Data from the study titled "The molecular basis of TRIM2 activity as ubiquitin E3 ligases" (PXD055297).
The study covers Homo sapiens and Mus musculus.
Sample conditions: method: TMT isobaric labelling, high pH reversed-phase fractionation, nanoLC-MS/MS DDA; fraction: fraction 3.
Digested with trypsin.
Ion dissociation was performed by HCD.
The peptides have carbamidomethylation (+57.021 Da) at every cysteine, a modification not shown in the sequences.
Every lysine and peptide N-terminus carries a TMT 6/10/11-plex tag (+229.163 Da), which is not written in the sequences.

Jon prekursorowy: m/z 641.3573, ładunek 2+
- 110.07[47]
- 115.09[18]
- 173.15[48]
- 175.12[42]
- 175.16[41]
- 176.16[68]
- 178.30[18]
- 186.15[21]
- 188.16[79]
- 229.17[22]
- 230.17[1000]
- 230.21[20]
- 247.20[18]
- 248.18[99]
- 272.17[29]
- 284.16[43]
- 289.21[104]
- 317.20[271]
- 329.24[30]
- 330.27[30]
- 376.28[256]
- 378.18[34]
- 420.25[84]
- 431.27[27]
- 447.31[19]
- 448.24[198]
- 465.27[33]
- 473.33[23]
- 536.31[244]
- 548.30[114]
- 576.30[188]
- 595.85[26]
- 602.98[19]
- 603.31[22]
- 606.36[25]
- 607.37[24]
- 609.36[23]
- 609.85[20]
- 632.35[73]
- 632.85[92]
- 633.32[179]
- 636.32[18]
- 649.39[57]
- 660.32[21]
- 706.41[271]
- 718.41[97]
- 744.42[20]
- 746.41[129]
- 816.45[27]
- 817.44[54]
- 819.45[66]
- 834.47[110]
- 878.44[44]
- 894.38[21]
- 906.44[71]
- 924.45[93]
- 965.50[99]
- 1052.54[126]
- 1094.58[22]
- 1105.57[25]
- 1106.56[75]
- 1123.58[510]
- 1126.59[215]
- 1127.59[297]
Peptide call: SMQGLCK, 0.99
Chemical formula: C48[13C]8H98N12[15N]2O15S2
Theoretical neutral mass: 1280.6987 Da
Intensity explained: 60%
Specificity: one end was not made by the enzyme
Stretches of unproven order: none
Fragment matches:
376.28  y1+
536.31  y2+
649.39  y3+
706.41  y4+
834.47  y5+
965.50  y6+
317.20  b1+
448.24  b2+
576.30  b3+
633.32  b4+
746.41  b5+
906.44  b6+
817.44  y5-NH3+
289.21  a1+
420.25  a2+
548.30  a3+
718.41  a5+
878.44  a6+
632.35  precursor-H2O++
632.85  precursor-NH3++
230.17  tag ion